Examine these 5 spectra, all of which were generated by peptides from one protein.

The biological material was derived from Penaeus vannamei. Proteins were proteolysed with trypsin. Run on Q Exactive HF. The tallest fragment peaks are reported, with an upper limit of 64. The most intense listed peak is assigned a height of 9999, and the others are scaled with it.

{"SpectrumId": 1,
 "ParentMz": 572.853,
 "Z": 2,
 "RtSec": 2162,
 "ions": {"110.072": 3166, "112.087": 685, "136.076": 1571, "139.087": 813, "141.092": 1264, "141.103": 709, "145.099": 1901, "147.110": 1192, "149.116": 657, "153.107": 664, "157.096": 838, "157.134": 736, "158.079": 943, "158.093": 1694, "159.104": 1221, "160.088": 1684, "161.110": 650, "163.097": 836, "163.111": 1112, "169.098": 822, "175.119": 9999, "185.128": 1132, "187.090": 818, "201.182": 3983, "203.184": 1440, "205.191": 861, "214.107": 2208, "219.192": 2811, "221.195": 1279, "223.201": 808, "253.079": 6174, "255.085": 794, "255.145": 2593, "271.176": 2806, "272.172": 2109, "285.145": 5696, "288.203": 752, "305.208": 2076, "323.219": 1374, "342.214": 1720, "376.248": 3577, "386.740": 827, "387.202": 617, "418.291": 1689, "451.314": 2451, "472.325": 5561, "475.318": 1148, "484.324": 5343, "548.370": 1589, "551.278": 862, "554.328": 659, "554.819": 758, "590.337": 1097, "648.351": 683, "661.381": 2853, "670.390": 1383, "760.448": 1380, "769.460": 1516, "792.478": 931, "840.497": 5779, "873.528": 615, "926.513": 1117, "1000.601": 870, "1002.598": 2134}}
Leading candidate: (itraq8)-AVADVIPR, high, 99%
Fragment assignments:
112.087  Imm-R-NH3
158.093  y1-NH3
175.119  y1
255.145  y2-NH3
272.172  y2
376.248  b1
475.318  b2
484.324  y4
661.381  b4
670.390  y6
760.448  b5
769.460  y7
873.528  b6

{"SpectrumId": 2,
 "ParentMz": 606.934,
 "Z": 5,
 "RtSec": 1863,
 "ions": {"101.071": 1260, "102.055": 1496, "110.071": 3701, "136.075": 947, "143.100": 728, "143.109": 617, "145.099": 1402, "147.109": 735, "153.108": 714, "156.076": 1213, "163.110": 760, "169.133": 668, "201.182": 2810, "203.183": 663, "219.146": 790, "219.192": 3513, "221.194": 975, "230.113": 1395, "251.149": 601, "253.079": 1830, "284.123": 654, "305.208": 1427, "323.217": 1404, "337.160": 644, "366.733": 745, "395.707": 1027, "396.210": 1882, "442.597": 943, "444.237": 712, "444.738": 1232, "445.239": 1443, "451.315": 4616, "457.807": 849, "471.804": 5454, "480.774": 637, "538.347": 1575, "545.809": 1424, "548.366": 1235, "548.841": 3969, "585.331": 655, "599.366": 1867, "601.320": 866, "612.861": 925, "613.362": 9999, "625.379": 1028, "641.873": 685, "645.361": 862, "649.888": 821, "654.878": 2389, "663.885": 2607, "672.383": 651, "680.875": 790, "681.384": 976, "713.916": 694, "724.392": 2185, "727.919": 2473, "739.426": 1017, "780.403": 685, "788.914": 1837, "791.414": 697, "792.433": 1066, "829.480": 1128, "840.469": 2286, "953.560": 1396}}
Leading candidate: (itraq8)-GTLRPLPGETQESAAQHLTNSSK(itraq8), high, 99%
Fragment assignments:
101.071  Imm-Q
102.055  Imm-E
110.071  Imm-H
230.113  TQ internal
251.149  HL internal
284.123  PGE internal
337.160  AQH internal
366.733  b4++
451.315  y1
471.804  b6++
538.347  y2
545.809  y7++
548.366  a3
548.841  b8++
601.320  y8-NH3++
613.362  b9++
625.379  y3
645.361  y9++
654.878  b10-H2O++
663.885  b10++
680.875  y10++
724.392  y11++
727.919  b11++
739.426  y4
780.403  y12-NH3++
788.914  y12++
792.433  b12++
840.469  y5
953.560  y6

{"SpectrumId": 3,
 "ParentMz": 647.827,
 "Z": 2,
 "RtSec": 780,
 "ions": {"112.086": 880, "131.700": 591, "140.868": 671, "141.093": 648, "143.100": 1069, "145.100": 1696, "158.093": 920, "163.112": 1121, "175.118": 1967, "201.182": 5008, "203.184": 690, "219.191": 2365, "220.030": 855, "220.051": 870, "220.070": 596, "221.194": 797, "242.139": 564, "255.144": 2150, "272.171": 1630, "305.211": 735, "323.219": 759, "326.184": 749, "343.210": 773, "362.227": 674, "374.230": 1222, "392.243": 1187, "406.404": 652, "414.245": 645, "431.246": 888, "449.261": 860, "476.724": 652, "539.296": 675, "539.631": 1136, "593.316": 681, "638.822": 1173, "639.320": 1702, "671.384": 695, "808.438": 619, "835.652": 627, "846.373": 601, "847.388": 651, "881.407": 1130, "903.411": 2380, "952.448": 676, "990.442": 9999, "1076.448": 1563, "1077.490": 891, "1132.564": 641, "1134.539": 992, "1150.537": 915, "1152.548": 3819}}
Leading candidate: (itraq8)-SGGSC(cam)QAAPR, high, 99%
Fragment assignments:
112.086  Imm-R-NH3
158.093  y1-NH3
175.118  y1
255.144  y2-NH3
272.171  y2
305.211  tag ion
326.184  y3-NH3
343.210  y3
392.243  b1
414.245  y4
449.261  b2
593.316  b4
638.822  precursor-H2O++
639.320  precursor-NH3++
846.373  y8
881.407  b6
903.411  y9
952.448  b7

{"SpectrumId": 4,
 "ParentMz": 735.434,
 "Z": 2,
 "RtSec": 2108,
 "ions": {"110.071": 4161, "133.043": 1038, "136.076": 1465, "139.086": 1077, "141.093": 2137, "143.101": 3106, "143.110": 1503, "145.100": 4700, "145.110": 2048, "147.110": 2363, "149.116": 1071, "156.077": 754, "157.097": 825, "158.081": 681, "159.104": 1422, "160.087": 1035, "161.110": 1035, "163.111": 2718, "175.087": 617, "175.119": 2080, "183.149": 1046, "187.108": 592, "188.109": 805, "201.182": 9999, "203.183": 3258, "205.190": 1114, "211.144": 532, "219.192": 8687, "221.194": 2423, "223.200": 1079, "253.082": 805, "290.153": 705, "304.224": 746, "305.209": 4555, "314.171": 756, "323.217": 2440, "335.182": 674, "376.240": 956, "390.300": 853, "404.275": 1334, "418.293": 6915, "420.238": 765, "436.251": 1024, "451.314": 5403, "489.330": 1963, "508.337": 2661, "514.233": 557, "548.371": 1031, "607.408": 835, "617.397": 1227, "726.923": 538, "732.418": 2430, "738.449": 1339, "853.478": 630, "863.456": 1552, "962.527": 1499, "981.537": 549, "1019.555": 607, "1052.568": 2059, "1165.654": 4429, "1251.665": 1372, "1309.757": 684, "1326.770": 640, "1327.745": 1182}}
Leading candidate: (itraq8)-LAQDMVGK(itraq8), high, 99%
Fragment assignments:
390.300  a1
418.293  b1
451.314  y1
489.330  b2
508.337  y2
607.408  y3
617.397  b3
726.923  precursor-NH3++
732.418  b4
738.449  y4
853.478  y5
863.456  b5
962.527  b6
981.537  y6
1019.555  b7
1052.568  y7

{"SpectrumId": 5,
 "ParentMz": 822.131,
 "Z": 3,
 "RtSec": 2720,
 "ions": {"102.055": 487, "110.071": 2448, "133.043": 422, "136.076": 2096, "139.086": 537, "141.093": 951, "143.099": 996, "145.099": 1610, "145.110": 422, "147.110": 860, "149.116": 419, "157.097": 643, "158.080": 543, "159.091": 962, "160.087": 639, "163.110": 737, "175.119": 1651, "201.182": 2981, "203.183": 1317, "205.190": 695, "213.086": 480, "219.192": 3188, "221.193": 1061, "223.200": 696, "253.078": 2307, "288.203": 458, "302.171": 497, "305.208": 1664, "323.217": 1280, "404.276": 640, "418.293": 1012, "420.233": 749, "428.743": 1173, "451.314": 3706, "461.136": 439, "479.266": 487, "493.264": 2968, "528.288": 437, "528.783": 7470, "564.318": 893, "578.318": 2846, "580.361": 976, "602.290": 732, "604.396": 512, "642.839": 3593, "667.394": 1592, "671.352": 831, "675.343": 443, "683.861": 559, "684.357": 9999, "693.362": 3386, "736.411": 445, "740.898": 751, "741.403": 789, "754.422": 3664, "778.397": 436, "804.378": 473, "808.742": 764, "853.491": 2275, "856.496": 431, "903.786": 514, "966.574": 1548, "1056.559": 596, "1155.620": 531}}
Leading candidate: (itraq8)-LSVHDEAVETILVSSEK(itraq8), high, 99%
Fragment assignments:
102.055  Imm-E
110.071  Imm-H
418.293  b1
428.743  b5++
451.314  y1
493.264  b6++
528.783  b7++
578.318  b8++
580.361  y2
604.396  b3
642.839  b9++
667.394  y3
684.357  b10-H2O++
693.362  b10++
736.411  y4-H2O
740.898  b11-H2O++
741.403  b11-H2O++ 13C
754.422  y4
853.491  y5
966.574  y6
1056.559  b7
1155.620  b8

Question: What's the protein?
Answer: Talin-1 (C7M84_017128, A0A423SL60).